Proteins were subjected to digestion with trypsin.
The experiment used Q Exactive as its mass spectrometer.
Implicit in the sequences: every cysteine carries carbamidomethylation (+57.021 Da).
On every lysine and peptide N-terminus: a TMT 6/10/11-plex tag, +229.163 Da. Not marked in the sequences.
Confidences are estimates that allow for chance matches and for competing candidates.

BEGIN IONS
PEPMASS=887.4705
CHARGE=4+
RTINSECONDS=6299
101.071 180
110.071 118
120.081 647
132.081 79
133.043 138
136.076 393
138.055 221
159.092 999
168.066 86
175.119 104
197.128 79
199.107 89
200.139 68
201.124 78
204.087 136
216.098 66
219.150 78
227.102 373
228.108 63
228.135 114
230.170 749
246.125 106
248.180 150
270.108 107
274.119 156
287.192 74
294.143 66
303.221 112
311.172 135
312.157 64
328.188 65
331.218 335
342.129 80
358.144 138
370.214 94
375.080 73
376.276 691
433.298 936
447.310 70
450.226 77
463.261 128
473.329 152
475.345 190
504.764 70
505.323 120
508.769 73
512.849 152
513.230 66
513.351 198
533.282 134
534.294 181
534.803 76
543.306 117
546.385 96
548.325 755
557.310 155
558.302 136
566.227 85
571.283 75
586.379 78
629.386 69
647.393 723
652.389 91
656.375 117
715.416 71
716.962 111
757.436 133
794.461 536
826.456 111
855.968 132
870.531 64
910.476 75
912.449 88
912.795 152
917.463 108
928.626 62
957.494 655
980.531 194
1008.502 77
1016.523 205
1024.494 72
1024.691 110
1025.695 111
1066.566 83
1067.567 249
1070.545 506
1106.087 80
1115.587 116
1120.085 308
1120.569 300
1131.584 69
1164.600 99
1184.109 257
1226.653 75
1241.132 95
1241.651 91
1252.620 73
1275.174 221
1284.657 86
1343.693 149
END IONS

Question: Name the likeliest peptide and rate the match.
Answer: TPEVTCVVLDLGREDPEVQISWFVDGK
Match probability: 99%

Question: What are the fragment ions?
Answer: {"immonium Q": 101.071, "immonium F": 120.081, "immonium C(cam)": 133.043, "immonium W": 159.092, "internal PE-CO": 199.107, "internal VQ-CO": 200.139, "internal VT": 201.124, "internal PE": 227.102, "internal VQ": 228.135, "cleaved tag": 230.170, "internal SW-CO": 246.125, "internal SW": 274.119, "a(1)": 303.221, "internal VLD": 328.188, "b(1)": 331.218, "internal EDP": 342.129, "y(1)": 376.276, "y(2)": 433.298, "y(7)++": 534.294, "y(3)": 548.325, "b(3)": 557.310, "y(4)-H2O": 629.386, "y(4)": 647.393, "b(4)": 656.375, "b(5)": 757.436, "y(5)": 794.461, "b(13)-H2O++": 826.456, "b(6)": 917.463, "b(15)++": 957.494, "y(6)": 980.531, "b(7)": 1016.523, "y(7)": 1067.567, "b(17)++": 1070.545, "b(8)": 1115.587, "b(18)++": 1120.085, "b(19)++": 1184.109, "b(21)-H2O++": 1275.174, "b(10)": 1343.693}

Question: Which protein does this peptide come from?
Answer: Ig-like domain-containing protein (A0A8I3RZS1), residues 274 to 300 (not unique: other genes encoding it, 7).